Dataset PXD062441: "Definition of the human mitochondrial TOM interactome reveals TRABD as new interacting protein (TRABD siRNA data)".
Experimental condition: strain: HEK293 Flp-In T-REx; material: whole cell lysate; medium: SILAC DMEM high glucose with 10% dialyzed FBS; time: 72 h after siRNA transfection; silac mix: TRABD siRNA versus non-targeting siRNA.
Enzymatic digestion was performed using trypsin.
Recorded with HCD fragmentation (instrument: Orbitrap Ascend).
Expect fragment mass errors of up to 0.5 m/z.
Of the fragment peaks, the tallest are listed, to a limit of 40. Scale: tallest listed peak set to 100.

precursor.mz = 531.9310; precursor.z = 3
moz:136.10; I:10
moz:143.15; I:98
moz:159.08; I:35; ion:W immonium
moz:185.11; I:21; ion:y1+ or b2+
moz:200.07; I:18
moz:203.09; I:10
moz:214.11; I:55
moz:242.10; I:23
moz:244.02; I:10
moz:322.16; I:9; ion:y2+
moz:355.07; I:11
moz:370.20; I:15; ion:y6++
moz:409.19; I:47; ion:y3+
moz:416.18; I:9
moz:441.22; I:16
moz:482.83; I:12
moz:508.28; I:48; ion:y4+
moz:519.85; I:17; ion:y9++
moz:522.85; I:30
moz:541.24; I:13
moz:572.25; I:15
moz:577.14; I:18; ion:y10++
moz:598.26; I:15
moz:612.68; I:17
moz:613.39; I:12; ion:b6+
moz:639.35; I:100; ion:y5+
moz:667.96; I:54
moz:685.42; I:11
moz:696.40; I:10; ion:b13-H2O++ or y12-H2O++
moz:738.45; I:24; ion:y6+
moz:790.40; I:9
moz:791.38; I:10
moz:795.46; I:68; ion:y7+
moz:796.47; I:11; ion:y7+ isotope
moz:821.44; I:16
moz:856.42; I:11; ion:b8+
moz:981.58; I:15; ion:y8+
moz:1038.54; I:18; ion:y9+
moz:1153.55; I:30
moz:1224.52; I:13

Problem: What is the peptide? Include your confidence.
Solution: LAQENGWGVMVSHR[Label:13C(6)15N(4)] (prob. 99%)